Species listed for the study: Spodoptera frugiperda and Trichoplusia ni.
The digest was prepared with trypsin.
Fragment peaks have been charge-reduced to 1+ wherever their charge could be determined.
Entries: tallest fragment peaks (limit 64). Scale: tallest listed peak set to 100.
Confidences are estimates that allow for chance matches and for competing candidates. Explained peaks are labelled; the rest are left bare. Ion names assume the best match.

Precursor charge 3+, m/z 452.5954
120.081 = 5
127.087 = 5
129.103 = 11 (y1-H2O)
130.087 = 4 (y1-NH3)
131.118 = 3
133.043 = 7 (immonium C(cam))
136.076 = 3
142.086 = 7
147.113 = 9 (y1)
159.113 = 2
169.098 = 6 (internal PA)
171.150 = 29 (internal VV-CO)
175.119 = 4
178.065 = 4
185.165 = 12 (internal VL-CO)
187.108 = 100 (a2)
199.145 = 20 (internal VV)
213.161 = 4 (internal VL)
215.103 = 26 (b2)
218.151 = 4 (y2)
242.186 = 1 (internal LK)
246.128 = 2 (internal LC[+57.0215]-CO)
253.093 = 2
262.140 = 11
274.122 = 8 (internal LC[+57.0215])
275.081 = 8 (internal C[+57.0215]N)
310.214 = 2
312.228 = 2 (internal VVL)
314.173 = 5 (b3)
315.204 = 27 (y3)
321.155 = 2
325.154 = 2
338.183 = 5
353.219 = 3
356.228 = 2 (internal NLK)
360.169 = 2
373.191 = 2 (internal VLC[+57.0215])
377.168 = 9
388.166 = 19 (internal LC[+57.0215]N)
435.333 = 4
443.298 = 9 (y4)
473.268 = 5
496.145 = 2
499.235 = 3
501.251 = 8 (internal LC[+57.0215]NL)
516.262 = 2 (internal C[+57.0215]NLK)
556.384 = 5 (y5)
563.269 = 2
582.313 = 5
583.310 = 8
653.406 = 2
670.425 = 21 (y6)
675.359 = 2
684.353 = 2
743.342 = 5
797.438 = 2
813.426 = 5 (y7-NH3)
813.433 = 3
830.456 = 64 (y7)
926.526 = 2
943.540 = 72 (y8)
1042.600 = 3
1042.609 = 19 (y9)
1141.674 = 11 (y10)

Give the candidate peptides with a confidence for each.
DVVVLC[+57.0215]NLKPAK
Confidence: 99%

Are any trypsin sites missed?
There are none.

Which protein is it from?
Tyrosine--tRNA ligase (LOC126913064, A0A2H1V1Y3, Spodoptera frugiperda), residues 413 to 424; number of other genes with the same peptide: 1.